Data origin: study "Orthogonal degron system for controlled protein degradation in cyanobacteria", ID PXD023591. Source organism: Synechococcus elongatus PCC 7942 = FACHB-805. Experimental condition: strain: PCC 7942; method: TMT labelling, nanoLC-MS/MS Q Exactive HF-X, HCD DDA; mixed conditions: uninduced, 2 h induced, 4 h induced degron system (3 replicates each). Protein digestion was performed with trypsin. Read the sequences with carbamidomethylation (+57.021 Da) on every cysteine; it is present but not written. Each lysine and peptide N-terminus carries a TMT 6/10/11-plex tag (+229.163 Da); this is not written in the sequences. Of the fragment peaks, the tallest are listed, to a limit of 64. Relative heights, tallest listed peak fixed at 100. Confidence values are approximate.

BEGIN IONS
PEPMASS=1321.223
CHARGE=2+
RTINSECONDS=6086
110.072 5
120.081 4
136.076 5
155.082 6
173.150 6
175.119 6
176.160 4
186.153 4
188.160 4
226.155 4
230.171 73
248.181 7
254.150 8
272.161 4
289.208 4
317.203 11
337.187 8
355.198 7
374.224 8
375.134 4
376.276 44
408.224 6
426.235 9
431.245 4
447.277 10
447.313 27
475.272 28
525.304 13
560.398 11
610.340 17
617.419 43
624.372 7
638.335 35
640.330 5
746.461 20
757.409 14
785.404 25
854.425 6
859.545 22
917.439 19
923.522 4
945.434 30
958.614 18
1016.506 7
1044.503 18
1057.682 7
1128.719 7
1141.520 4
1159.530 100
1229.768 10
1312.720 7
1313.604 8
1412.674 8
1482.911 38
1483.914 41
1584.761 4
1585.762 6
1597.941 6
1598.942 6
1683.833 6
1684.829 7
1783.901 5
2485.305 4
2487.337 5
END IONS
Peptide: SGTYFCVDPGVTAVVLEGLAK (99%)
Mods: only the fixed ones | Chemical formula: C114[13C]8H195N25[15N]2O35S | Theoretical neutral mass: 2640.4239 Da | Bond coverage: 19 of 20 | From protein: Ferredoxin-thioredoxin reductase, catalytic chain (Synpcc7942_1734, Q31MF5) | Location: 29-49 | Observed mass: 2640.431 Da
Marked peaks:
immonium F: 120.081
immonium Y: 136.076
PG internal: 155.082
cleaved tag: 230.171
PGV internal: 254.150
VTA internal: 272.161
a1: 289.208
b1: 317.203
PGVT internal: 355.198
b2: 374.224
CVD internal: 375.134
y1: 376.276
PGVTA internal: 426.235
a3: 447.277
y2: 447.313
b3: 475.272
PGVTAV internal: 525.304
y3: 560.398
a4: 610.340
y4: 617.419
b4: 638.335
y5: 746.461
a5: 757.409
b5: 785.404
y6: 859.545
a6: 917.439
b6: 945.434
y7: 958.614
a7: 1016.506
b7: 1044.503
y8: 1057.682
y9: 1128.719
b8-H2O: 1141.520
b8: 1159.530
y10: 1229.768
b10: 1313.604
b11: 1412.674
y13: 1482.911
y13 isotope: 1483.914
b13: 1584.761
b13 isotope: 1585.762
y14: 1597.941
y14 isotope: 1598.942
b14: 1683.833
b14 isotope: 1684.829